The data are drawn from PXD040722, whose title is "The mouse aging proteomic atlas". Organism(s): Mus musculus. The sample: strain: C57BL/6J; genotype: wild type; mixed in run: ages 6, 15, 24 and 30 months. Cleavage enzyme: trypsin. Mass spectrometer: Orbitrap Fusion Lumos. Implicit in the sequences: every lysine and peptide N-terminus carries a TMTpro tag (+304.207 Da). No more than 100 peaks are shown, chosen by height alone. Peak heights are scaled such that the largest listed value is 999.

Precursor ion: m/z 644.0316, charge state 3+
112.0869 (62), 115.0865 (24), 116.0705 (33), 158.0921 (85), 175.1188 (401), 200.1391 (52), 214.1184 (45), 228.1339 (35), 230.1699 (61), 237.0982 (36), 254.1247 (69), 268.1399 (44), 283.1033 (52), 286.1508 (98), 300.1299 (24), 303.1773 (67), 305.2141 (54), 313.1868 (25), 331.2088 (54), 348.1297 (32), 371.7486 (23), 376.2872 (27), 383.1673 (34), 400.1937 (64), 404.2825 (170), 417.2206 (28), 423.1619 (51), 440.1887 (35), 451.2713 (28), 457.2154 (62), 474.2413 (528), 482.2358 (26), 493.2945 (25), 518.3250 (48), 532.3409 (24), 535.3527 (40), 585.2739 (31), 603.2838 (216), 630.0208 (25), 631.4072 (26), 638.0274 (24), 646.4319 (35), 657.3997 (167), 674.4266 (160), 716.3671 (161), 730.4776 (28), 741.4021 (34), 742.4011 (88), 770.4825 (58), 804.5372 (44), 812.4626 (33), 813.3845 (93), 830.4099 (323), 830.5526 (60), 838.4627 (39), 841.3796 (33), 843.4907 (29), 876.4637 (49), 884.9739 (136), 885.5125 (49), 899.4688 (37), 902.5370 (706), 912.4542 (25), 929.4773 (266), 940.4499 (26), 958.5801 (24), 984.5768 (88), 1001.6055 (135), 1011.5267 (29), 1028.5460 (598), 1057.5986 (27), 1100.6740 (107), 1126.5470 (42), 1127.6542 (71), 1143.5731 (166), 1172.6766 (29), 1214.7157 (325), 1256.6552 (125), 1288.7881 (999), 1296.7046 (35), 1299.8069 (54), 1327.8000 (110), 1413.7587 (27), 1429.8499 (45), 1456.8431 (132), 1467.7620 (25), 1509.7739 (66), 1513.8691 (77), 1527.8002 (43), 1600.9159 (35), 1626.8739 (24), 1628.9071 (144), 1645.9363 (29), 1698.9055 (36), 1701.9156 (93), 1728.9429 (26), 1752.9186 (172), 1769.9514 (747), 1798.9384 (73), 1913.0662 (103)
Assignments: y(1) 175.1188, y(2) 303.1773, y(3) 417.2206, y(4) 474.2413, y(5) 603.2838, y(6) 716.3671, y(7) 830.4099, y(8) 929.4773, y(9) 1028.5460, y(10) 1143.5731, y(11) 1256.6552, b(1) 404.2825, b(2) 518.3250, b(3) 674.4266, b(5) 902.5370, b(6) 1001.6055, b(7) 1100.6740, b(8) 1214.7157, b(9) 1327.8000, b(10) 1456.8431, b(11) 1513.8691, y(1)-NH3 158.0921, y(2)-NH3 286.1508, y(3)-NH3 400.1937, y(4)-NH3 457.2154, y(5)-H2O 585.2739, y(7)-NH3 813.3845, y(8)-NH3 912.4542, y(9)-NH3 1011.5267, y(10)-NH3 1126.5470, y(13)-NH3 1509.7739, b(3)-NH3 657.3997, b(4)-NH3 770.4825, b(5)-NH3 885.5125, b(6)-NH3 984.5768, a(1) 376.2872, a(3) 646.4319, a(9) 1299.8069, p-H2O³⁺ 638.0274, int NL-CO 200.1391, int VN 214.1184, int NL 228.1339, int GNQ 300.1299, int VVN 313.1868, R-NH3 immonium 112.0869, whole tag 305.2141
Assignment: VNRIDVVNLEGNQR (confidence 99%)
Mods: only the fixed ones
Formula: C75[13C]7H141N25[15N]2O26
Error: +0.7 ppm
Share of listed intensity explained: 60%
Bond coverage: 13 of 13
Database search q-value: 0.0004
From protein: Low-density lipoprotein receptor-related protein 2 (Lrp2, A2ARV4)
Position in protein: 487-500
Taxon: Mus musculus